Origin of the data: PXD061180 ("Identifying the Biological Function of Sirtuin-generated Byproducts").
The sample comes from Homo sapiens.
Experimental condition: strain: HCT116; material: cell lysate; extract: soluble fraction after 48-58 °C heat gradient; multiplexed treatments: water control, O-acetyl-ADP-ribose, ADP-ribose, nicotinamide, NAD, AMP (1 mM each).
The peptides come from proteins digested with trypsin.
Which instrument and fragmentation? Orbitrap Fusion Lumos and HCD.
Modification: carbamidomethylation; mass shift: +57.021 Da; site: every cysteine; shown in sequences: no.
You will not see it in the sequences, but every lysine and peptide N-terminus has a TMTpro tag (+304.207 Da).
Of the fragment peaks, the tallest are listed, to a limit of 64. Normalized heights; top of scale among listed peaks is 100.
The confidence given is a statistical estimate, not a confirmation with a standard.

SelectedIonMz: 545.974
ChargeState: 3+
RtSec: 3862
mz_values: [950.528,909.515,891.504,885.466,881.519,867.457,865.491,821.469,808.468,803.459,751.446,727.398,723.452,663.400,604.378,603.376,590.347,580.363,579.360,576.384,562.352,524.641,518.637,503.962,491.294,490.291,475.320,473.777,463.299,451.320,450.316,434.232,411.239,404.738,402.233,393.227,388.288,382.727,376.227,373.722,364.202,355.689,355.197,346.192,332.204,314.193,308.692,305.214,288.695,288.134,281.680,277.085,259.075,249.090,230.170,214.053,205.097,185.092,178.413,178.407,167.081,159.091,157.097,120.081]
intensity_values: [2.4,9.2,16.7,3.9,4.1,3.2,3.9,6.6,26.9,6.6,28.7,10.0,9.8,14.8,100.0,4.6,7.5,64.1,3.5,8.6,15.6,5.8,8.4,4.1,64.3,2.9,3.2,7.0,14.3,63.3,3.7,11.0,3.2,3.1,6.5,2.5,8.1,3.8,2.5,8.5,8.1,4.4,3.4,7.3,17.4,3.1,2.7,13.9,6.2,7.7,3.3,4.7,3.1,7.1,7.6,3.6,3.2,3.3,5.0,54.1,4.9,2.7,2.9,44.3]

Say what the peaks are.
451.320  y(1)
580.363  y(2)
727.398  y(3)
364.202  y(3)++
885.466  y(5)
491.294  b(1)
604.378  b(2)
751.446  b(3)
808.468  b(4)
909.515  b(5)
562.352  y(2)-H2O
281.680  y(2)-H2O++
663.400  y(3)-CH4SO
332.204  y(3)-CH4SO++
355.197  y(3)-H2O++
355.689  y(3)-NH3++
821.469  y(5)-CH4SO
867.457  y(5)-H2O
434.232  y(5)-H2O++
891.504  b(5)-H2O
463.299  a(1)
576.384  a(2)
723.452  a(3)
881.519  a(5)
524.641  prec-CH4SO+++
205.097  internal FG
249.090  internal TM[+15.9949]
259.075  internal M[+15.9949]E-H2O
277.085  internal M[+15.9949]E
120.081  Imm-F
159.091  Imm-W
305.214  intact tag

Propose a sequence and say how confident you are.
WLFGTM[+15.9949]EK [99%]